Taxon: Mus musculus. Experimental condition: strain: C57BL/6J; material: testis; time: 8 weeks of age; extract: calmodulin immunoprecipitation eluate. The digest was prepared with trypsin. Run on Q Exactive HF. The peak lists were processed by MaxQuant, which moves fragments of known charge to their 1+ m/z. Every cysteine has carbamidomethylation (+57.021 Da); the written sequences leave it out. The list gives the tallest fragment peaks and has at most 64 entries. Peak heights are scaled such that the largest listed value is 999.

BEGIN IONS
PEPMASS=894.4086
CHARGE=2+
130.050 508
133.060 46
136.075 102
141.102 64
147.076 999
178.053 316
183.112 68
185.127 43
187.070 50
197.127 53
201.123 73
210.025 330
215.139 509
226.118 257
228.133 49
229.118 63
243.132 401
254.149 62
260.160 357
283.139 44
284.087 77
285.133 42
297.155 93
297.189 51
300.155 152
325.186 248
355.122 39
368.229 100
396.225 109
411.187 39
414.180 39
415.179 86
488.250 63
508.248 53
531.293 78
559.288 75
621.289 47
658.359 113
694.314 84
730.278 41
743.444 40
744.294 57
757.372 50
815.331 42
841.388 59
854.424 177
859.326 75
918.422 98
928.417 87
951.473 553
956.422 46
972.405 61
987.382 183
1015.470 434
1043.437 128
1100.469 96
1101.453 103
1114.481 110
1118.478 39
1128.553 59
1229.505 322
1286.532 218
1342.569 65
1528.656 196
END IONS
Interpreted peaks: [(147.076, "y1"), (215.139, "a2"), (130.050, "y1-NH3"), (243.132, "b2"), (260.160, "y2"), (1229.505, "b11"), (1528.656, "b14"), (300.155, "b3"), (1101.453, "b10"), (415.179, "b4"), (201.123, "internal-DL-CO"), (1342.569, "b12"), (229.118, "internal-DL"), (972.405, "b9"), (508.248, "internal-HEQI"), (187.070, "internal-EG"), (185.127, "internal-IA"), (285.133, "internal-FH")]
Top candidate: LEGDASDFHEQIADLQ
Est. probability: 99%
Alternative assignments: none
Elemental formula: C76H114N20O30; Monoisotopic mass: 1786.8010 Da; Precursor error: +0.9 ppm; Backbone bonds with an ion: 9 of 15; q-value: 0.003; Source protein: Myosin-11 (Myh11, O08638); Location: 1060-1075; Organism: Mus musculus; Peptide ends: one end was not made by the enzyme; Stretches of unproven order: L1-E2, A5-H9, A13-D14